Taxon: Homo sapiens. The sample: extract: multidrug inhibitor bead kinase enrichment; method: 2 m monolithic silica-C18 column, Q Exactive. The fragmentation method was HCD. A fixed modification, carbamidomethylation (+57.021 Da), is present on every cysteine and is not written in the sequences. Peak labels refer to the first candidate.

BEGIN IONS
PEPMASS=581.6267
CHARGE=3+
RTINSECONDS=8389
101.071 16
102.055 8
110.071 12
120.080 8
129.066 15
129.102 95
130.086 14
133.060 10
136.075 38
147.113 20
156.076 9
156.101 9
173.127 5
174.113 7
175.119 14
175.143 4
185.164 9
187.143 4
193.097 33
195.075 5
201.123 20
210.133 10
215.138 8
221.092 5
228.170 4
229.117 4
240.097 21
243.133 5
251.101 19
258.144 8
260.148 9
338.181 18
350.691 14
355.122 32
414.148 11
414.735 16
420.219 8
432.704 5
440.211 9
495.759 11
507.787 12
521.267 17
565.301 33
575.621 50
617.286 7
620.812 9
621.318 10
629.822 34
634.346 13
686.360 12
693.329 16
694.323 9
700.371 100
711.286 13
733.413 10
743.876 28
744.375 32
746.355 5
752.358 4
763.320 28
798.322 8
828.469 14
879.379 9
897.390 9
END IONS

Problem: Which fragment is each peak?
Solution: 175.119 y1, 700.371 y6, 350.691 y6^2, 828.469 y7, 414.735 y7^2, 507.787 y9^2, 565.301 y10^2, 629.822 y11^2, 686.360 y12^2, 743.876 y13^2, 620.812 y11-H2O^2, 240.097 b2-NH3, 355.122 b3-NH3, 711.286 b6-H2O, 798.322 b7-H2O, 897.390 b8-H2O, 101.071 a1, 575.621 prec-H2O^3, 201.123 internal DL-CO, 215.138 internal LE-CO, 228.170 internal VK, 229.117 internal DL, 243.133 internal LE, 102.055 Imm-E, 621.318 y11-H2O^2 isotope, 744.375 y13^2 isotope

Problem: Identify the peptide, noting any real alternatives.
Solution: QQDLEDSVKPTQQAR
Posterior probability: 99%

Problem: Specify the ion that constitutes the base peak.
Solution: It is y6 at m/z 700.371: the last 6 residues (PTQQAR), charge 1+.